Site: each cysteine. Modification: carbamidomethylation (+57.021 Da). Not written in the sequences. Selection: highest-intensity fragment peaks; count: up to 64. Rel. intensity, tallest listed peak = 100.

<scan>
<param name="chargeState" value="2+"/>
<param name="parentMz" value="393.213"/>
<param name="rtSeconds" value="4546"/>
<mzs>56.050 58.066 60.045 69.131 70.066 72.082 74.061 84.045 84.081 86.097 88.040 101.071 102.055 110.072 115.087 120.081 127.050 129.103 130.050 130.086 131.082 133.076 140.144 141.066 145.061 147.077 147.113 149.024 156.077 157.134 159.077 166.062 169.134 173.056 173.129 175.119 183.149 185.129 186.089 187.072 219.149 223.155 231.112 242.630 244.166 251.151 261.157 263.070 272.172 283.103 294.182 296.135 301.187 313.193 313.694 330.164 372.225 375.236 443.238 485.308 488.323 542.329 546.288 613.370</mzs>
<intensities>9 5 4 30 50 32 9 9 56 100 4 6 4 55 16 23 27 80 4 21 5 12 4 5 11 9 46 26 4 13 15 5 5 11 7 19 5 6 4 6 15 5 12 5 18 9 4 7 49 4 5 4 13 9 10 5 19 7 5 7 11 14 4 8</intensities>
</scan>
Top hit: GDAGIAGPK
Certainty: almost certain, 99%
Next best: none
Mods: none
Monoisotopic mass: 784.4079 Da
Backbone bonds with an ion: 7 of 8
Protein: Collagen, type I, alpha 1b precursor (col1a1b, Q6PEI9)
Organism: Danio rerio
Order not shown by the fragments: G1-D2
Fragment assignments:
- 86.097: imm. L/I
- 129.103: y_1-H2O+
- 84.081: imm. K-NH3
- 70.066: imm. P
- 147.113: y_1+
- 130.086: y_1-NH3+
- 372.225: y_4+
- 244.166: y_2+
- 542.329: y_6+
- 301.187: y_3+
- 145.061: a_2+
- 173.056: b_2+
- 613.370: y_7+
- 485.308: y_5+
- 283.103: b_4-H2O+
- 88.040: imm. D

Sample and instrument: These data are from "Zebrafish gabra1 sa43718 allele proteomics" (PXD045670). The sample under study is from Danio rerio. The sample: material: whole brain homogenate. The digestion used trypsin. Spectrometer: Q Exactive.